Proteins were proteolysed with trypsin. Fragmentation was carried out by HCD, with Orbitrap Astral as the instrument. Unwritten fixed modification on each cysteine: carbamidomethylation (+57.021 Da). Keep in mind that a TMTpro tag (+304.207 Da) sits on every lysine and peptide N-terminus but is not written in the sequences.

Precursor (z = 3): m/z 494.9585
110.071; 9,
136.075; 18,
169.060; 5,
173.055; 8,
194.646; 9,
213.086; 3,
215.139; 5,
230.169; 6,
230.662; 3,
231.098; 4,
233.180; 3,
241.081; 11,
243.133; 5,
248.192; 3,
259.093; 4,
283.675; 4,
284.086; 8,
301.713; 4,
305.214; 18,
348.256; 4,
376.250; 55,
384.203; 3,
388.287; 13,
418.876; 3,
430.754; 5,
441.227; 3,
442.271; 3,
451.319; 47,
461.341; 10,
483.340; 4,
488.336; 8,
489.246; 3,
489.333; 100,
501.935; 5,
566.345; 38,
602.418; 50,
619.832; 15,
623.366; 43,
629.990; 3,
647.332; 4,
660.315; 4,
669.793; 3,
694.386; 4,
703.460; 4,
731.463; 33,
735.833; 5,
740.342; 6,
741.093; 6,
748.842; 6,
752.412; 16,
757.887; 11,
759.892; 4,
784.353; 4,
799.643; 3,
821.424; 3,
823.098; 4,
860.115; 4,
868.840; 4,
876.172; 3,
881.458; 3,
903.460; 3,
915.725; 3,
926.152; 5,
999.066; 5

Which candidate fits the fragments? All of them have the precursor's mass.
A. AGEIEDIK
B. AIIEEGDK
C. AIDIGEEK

Result: B, AIIEEGDK.

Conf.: 99%
Identified fragments: y1 451.319, y2 566.345, y2²⁺ 283.675, y3 623.366, y4 752.412, y5 881.458, y5²⁺ 441.227, b1 376.250, b2 489.333, b3 602.418, b4 731.463, a1 348.256, a2 461.341, a4 703.460, internal-GD 173.055, internal-IE-CO 215.139, internal-EE-CO 231.098, internal-EE-H2O 241.081, internal-IE 243.133, internal-EE 259.093, intact tag 305.214